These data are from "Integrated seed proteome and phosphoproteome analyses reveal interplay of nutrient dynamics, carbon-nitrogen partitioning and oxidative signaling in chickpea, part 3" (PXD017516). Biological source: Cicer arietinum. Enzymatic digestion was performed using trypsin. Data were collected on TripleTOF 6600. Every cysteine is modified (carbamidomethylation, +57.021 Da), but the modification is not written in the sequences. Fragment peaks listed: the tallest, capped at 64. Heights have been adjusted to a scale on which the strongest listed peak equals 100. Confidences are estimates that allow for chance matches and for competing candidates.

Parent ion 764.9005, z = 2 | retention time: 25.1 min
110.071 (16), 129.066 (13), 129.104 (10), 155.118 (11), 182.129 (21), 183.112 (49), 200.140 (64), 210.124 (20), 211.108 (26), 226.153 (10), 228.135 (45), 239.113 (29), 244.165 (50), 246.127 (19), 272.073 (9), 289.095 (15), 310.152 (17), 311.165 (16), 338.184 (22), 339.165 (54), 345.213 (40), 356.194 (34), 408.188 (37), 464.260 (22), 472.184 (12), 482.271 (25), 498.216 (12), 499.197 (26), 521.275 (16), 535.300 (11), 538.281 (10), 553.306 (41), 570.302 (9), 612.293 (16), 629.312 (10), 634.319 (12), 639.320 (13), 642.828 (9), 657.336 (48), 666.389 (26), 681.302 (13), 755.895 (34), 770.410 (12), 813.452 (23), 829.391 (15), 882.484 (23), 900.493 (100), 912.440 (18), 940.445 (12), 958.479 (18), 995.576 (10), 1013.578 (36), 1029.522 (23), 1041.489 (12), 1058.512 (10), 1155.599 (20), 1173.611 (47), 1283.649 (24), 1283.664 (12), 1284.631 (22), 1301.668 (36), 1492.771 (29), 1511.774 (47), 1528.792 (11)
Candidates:
#1 QVQCISFIAHTPK | 99%
Monoisotopic mass: 1527.7868 Da
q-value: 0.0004
Residues the ladder does not order: Q1-V2, P12-K13
Annotation:
y(8): 900.493
a(2): 200.140
b(3)-NH3: 339.165
y(2): 244.165
y(10): 1173.611
b(2): 228.135
y(5): 553.306
y(3): 345.213
y(9): 1013.578
y(11): 1301.668
p-H2O(2+): 755.895
b(3): 356.194
internal HT: 239.113
b(2)-NH3: 211.108
b(4)-NH3: 499.197
y(6): 666.389
y(4): 482.271
y(7): 813.452
y(8)-H2O: 882.484
b(9)-H2O: 1029.522
y(4)-H2O: 464.260
b(3)-H2O: 338.184
y(11)-NH3: 1284.631
b(2)-H2O: 210.124
y(10)-H2O: 1155.599
b(8)-H2O: 958.479
internal AHT: 310.152
imm(H): 110.071
internal QC: 289.095
y(11)-H2O: 1283.664
b(4)-H2O: 498.216
b(11)-H2O(2+): 634.319
y(5)-H2O: 535.300
p: 1528.792
y(2)-H2O: 226.153
b(5): 629.312
y(9)-H2O: 995.576
y(11)-NH3(2+): 642.828